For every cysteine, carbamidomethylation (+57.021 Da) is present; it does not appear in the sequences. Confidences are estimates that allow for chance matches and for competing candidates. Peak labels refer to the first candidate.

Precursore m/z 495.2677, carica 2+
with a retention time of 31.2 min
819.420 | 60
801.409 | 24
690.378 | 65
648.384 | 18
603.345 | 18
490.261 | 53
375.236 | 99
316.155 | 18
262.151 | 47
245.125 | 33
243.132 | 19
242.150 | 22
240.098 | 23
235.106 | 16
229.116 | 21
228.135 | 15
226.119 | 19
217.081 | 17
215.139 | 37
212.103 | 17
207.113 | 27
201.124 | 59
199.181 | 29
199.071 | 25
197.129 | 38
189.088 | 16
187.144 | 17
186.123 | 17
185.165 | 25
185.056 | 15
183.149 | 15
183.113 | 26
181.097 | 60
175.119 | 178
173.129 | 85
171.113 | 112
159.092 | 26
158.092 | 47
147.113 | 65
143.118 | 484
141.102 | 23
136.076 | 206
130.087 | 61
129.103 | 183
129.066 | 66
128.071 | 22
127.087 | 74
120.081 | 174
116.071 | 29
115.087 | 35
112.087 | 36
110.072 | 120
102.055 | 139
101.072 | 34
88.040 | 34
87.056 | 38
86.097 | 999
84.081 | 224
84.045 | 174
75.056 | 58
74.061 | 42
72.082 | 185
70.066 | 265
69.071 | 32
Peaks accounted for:
y1 +R	175.119
y2 +S	262.151
y3 +L	375.236
y4 +D	490.261
y5 +L	603.345
y6 +S	690.378
y7 +E	819.420
b2 +GI	171.113
y1-NH3	158.092
y2-NH3	245.125
y7-H2O	801.409
a2	143.118
internal SL-CO	173.129
internal SL-H2O	183.113
internal ES-CO	189.088
internal ES-H2O	199.071
internal SL	201.124
internal IE-CO	215.139
internal ES	217.081
internal IE	243.132
imm(E-H2O)	84.045
imm(L/I)	86.097
imm(D)	88.040
imm(E)	102.055
imm(R-NH3)	112.087
Best candidate: GIESLDLSR
Chance of being right: 0.45
Lower-ranked matches: GLESLDLSR [0.45]; GISEIDLSR [0.05]
Measured neutral mass: 988.521 Da

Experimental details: Digestion of the proteins employed trypsin. Fragmentation = HCD.